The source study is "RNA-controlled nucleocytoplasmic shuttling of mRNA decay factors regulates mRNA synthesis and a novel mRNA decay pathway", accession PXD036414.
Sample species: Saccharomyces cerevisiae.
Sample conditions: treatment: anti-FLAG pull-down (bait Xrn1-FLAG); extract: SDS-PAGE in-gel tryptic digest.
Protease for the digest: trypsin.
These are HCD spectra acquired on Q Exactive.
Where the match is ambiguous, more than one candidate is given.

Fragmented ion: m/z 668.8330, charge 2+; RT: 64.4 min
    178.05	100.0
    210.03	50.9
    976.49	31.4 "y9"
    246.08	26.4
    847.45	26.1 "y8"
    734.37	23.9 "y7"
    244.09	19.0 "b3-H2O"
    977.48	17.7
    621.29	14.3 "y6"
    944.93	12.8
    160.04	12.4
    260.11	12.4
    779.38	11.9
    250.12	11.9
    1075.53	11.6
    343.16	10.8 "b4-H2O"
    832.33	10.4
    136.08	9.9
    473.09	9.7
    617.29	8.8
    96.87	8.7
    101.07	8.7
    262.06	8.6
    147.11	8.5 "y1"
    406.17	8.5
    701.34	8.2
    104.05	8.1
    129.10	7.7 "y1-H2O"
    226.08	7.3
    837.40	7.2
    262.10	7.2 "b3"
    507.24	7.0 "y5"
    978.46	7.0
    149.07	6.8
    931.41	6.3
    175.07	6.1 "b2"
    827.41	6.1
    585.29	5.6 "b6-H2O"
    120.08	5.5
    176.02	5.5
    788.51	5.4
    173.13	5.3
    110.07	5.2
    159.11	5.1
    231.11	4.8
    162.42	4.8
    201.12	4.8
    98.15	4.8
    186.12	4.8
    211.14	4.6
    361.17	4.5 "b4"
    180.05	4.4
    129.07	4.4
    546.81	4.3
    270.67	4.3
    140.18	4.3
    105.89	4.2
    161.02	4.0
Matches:
1. SSSVEIINGSESK, almost certain
Modified residues: none | Formula: C54H93N15O24 | Error: -0.3 ppm | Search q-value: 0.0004 | From protein: Nuclear protein STH1/NPS1 (STH1, P32597) | Position in protein: 1186-1198 | Taxon: Saccharomyces cerevisiae | Order not fixed by the main ion series: G9-S12